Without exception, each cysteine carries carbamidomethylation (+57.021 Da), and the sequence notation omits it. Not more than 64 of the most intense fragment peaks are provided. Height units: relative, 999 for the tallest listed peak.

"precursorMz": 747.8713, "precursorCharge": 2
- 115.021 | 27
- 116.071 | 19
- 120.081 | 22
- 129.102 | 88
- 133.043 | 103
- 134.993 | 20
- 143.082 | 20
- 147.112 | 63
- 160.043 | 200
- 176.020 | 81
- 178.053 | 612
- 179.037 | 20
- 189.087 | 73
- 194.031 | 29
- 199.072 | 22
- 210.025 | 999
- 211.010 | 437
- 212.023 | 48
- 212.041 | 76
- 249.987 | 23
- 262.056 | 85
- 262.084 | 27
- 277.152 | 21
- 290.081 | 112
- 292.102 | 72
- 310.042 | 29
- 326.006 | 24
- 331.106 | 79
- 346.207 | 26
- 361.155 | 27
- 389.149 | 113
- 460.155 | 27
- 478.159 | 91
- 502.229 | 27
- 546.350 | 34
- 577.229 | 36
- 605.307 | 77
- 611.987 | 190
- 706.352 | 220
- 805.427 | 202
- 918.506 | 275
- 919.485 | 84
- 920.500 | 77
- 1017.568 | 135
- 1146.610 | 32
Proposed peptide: STCEVLVTMQAQK
Estimated probability: 99%
Mods: only the fixed ones | Elemental formula: C61H107N17O22S2 | Theoretical neutral mass: 1493.7218 Da | Error: +4.2 ppm | Intensity explained: 33% | Bonds covered: 9 of 12 | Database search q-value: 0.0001 | Neutral mass: 1493.728 Da
Peak assignments:
- 147.112: y1
- 346.207: y3
- 605.307: y5
- 706.352: y6
- 805.427: y7
- 918.506: y8
- 1017.568: y9
- 1146.610: y10
- 189.087: b2
- 478.159: b4
- 577.229: b5
- 129.102: y1-H2O
- 331.106: b3-H2O
- 460.155: b4-H2O
- 361.155: internal TMQ
- 389.149: internal CEV
- 502.229: internal CEVL
- 133.043: C(cam) immonium

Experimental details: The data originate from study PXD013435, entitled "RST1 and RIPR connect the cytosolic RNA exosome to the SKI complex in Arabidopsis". The sample material stems from Arabidopsis thaliana. Sample details: strain: Col-0; material: flower buds. The proteins underwent trypsin digestion. The data come from Q Exactive.